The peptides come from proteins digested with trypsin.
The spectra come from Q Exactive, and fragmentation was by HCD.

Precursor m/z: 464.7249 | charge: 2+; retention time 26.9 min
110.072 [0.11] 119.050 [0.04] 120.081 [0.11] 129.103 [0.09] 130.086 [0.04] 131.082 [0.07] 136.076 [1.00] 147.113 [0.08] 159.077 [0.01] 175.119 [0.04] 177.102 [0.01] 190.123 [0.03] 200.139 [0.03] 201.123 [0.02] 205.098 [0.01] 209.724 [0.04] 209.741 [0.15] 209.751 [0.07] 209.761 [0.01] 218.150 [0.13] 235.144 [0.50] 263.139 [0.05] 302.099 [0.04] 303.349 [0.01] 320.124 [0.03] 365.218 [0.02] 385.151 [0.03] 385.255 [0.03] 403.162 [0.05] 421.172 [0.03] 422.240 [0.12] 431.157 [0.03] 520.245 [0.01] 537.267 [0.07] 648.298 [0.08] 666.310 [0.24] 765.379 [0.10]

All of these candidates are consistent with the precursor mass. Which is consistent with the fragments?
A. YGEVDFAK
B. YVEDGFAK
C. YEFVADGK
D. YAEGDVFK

B
Number of matched b and y ions: 4 for A, 8 for B, 2 for C and 3 for D.

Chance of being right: 99%
Peak labels: 120.081 (immonium F); 129.103 (y1-H2O); 130.086 (y1-NH3); 136.076 (immonium Y); 147.113 (y1); 177.102 (int(GF-CO)); 200.139 (y2-H2O); 201.123 (y2-NH3); 205.098 (int(GF)); 218.150 (y2); 235.144 (a2); 263.139 (b2); 302.099 (int(EDG)); 320.124 (int(DGF)); 365.218 (y3); 422.240 (y4); 520.245 (y5-NH3); 537.267 (y5); 648.298 (y6-H2O); 666.310 (y6); 765.379 (y7)